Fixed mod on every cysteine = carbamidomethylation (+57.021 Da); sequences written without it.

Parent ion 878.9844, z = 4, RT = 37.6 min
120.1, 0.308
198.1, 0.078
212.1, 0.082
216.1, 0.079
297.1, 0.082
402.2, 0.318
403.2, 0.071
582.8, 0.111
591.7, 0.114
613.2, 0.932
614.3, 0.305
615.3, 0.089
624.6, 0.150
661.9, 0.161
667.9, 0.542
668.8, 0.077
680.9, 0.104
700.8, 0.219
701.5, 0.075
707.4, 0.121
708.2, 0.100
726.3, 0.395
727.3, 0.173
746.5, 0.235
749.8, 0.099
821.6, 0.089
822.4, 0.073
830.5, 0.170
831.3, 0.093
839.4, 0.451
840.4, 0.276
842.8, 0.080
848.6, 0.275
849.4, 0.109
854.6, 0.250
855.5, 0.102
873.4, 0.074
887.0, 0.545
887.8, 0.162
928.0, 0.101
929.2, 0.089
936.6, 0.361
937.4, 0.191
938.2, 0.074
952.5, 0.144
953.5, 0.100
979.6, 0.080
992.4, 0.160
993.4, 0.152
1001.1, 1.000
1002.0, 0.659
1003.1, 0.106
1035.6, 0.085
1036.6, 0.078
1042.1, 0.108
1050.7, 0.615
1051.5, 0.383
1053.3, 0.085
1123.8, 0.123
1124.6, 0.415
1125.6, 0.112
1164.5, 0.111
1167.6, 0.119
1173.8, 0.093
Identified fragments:
immonium F 120.1
y(4) 402.2
y(4) M+1 403.2
b(10)²⁺ 582.8
b(16)³⁺ 591.7
y(6) 613.2
y(6) M+1 614.3
b(18)³⁺ 667.9
b(12)²⁺ 680.9
b(19)³⁺ 700.8
y(13)²⁺ 707.4
y(7) 726.3
y(7) M+1 727.3
b(13)²⁺ 746.5
b(20)³⁺ 749.8
b(15)²⁺ 830.5
y(8) 839.4
y(8) M+1 840.4
b(23)³⁺ 854.6
b(16)²⁺ 887.0
b(17)²⁺ 936.6
y(9) 952.5
y(9) M+1 953.5
b(18)-NH3²⁺ or b(18)-H2O²⁺ 992.4
b(18)²⁺ 1001.1
y(10)-H2O 1035.6
b(19)²⁺ 1050.7
b(10) 1164.5
y(11) 1167.6
b(21)²⁺ 1173.8
Top hit: QICSSVRPVHPVMPALVEVFVNTLIIPNPTGK, probability 99%
Chemical formula: C159H262N42O43S2
Calculated monoisotopic mass: 3511.9047 Da
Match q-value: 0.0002
Protein match: Integrator complex subunit 2 (IntS2, Q9VX31)
Location: 529-560
Protein's organism: Drosophila melanogaster
Observed mass: 3511.908 Da

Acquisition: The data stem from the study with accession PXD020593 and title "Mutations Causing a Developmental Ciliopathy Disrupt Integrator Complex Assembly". Organisms in this study: Drosophila melanogaster and Homo sapiens. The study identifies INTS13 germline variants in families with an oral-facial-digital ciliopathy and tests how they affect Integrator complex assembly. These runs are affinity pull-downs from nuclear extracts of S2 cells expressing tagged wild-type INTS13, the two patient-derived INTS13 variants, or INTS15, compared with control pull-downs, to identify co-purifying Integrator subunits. The digest was prepared with trypsin. Instrument = Orbitrap Fusion. Expect fragment mass errors of up to 0.5 m/z.